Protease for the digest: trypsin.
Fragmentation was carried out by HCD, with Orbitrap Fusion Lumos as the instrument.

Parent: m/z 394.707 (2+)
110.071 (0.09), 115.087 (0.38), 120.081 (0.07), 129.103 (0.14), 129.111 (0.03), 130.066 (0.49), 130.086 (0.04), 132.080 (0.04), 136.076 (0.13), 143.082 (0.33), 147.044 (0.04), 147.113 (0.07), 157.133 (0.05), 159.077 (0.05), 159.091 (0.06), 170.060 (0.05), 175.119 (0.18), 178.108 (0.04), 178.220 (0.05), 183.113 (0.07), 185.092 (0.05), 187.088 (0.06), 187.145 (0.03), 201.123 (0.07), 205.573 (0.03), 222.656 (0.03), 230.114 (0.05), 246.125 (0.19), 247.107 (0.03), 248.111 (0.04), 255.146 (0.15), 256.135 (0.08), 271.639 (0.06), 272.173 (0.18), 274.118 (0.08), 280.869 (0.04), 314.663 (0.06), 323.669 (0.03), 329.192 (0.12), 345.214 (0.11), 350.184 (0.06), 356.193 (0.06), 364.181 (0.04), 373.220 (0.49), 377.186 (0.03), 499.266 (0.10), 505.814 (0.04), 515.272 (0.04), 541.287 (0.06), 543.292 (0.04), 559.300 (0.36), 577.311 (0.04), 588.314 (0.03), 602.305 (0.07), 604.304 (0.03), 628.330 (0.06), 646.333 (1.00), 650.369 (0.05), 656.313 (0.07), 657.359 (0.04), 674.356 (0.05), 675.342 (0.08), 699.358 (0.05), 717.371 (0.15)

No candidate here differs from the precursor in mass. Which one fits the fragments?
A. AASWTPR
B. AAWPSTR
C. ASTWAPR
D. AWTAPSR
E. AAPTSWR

AASWTPR, choice A. How many b and y ions match? 9 for A, 5 for B, 4 for C, 2 for D and 5 for E.

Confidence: 99%
Interpreted peaks: a2 = 115.087; b2 = 143.082; int(AS) = 159.077; imm W = 159.091; y1 = 175.119; b3 = 230.114; int(SW-CO) = 246.125; y2-NH3 = 255.146; y4-NH3 2+ = 271.639; y2 = 272.173; int(SW) = 274.118; y5-H2O 2+ = 314.663; y5 2+ = 323.669; y6-H2O 2+ = 350.184; y3-NH3 = 356.193; y3 = 373.220; y4-H2O = 541.287; y4 = 559.300; y5 = 646.333; y6-H2O = 699.358; y6 = 717.371